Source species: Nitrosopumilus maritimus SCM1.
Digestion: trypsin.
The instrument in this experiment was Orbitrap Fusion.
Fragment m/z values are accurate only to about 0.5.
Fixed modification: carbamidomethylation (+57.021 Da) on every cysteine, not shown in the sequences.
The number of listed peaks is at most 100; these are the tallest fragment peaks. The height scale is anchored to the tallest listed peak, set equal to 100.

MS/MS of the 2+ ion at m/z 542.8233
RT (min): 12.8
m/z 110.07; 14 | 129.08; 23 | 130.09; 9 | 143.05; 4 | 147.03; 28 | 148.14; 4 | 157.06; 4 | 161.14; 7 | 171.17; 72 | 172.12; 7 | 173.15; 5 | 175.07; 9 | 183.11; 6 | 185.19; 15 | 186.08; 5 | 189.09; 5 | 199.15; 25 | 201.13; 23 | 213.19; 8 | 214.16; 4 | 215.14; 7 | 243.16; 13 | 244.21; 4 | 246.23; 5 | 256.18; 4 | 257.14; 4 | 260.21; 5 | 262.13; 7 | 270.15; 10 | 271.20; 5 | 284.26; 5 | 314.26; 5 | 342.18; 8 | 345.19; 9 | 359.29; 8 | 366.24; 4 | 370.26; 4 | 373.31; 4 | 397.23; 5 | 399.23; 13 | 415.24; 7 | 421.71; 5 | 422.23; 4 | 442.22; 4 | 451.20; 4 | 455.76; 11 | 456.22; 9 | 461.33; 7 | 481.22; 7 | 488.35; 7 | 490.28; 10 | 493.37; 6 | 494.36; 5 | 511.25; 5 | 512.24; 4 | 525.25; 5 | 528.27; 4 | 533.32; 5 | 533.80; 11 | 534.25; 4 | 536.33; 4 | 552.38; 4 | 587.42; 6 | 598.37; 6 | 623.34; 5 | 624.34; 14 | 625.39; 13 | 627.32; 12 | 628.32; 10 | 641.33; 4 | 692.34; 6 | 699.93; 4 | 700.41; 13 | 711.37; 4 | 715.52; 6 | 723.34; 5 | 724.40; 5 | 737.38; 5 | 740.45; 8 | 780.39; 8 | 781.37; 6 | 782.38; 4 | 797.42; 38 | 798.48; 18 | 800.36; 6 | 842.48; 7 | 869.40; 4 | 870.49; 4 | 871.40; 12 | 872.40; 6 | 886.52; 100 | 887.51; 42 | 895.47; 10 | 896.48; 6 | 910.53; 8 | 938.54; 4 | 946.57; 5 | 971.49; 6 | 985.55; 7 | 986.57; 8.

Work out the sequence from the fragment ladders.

The precursor at m/z 542.8233, charge 2+, has a neutral mass of 1083.632 Da.

Reading from the C-terminal end, the y series starts at water plus a proton (19.018):
y1 147.03: +128.01 = K/Q
y2 246.23: +99.20 = V
y3 359.29: +113.06 = L/I
y4 488.35: +129.06 = E
y5 587.42: +99.07 = V
y6 715.52: +128.10 = K/Q
y8 886.52: +171.00 = a gap that fits G + N (order open)
y9 985.55: +99.03 = V
Whole peptide (MH+) minus the last y ion: 99.09 = V

b series, N-terminal end first, starting from the mass of a proton (1.007):
b2 199.15: +198.14 = a gap that fits P + T, or V + V (order open)
b3 256.18: +57.03 = G
b4 370.26: +114.08 = N
b? 938.54: +568.28 = a gap, left open
Step from the final b ion to the whole peptide (MH+ - H2O): 128.09 = K/Q

With a calculated mass of 1083.629 Da, VVGNQVEIVK is the matched peptide. Caveat: nothing in these steps tells L from I or K from Q.

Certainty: 99%
Ions assigned: 129.08 y1-H2O, 147.03 y1, 171.17 a2, 199.15 b2, 246.23 y2, 256.18 b3, 359.29 y3, 370.26 b4, 481.22 b5-NH3, 488.35 y4, 533.80 prec-H2O²⁺, 587.42 y5, 715.52 y6, 886.52 y8, 887.51 y8 M+1, 938.54 b9, 985.55 y9